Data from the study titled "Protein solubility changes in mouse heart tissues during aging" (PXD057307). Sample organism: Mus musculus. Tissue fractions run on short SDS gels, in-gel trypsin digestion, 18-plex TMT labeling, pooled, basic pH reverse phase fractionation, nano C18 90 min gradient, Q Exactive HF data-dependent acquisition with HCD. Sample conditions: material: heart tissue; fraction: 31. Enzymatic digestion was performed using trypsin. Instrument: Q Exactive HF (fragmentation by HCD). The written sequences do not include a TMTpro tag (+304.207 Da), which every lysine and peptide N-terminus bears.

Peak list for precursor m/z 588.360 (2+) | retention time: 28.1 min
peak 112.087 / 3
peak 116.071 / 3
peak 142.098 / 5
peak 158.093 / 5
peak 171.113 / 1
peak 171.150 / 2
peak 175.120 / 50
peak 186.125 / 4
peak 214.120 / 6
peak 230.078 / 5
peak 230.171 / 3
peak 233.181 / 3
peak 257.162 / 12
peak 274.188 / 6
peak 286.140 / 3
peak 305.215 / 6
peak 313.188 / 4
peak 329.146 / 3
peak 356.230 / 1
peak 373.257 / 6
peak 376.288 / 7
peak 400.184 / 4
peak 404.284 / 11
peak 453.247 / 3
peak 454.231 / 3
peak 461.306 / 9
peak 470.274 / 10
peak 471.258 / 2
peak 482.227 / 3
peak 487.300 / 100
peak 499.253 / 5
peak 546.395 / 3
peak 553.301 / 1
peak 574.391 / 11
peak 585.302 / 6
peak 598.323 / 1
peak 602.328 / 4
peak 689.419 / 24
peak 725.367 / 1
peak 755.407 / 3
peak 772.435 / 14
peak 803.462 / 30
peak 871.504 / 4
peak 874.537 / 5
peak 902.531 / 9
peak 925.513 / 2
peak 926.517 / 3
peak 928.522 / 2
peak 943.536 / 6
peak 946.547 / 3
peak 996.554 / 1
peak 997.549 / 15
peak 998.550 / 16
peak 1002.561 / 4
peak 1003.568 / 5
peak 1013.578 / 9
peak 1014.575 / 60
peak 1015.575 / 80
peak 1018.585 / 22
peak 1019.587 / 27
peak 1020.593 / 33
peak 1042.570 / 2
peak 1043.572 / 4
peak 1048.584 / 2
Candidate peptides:
- VGIDNVVR, probability 99%
Elemental formula: C45[13C]7H91N13[15N]2O15
Theoretical neutral mass: 1174.6995 Da
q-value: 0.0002
Precursor neutral mass: 1174.705 Da
Stretches of unproven order: none
Matched peaks: 175.120: y1; 274.188: y2; 373.257: y3; 487.300: y4; 602.328: y5; 772.435: y7; 404.284: b1; 461.306: b2; 574.391: b3; 689.419: b4; 803.462: b5; 902.531: b6; 158.093: y1-17; 257.162: y2-17; 356.230: y3-17; 470.274: y4-17; 585.302: y5-17; 755.407: y7-17; 376.288: a1; 546.395: a3; 874.537: a6; 171.113: internal GI; 186.125: internal NV-28; 214.120: internal NV; 230.078: internal DN; 286.140: internal GID; 313.188: internal NVV; 329.146: internal DNV; 400.184: internal GIDN; 112.087: imm(R-17); 305.215: cleaved tag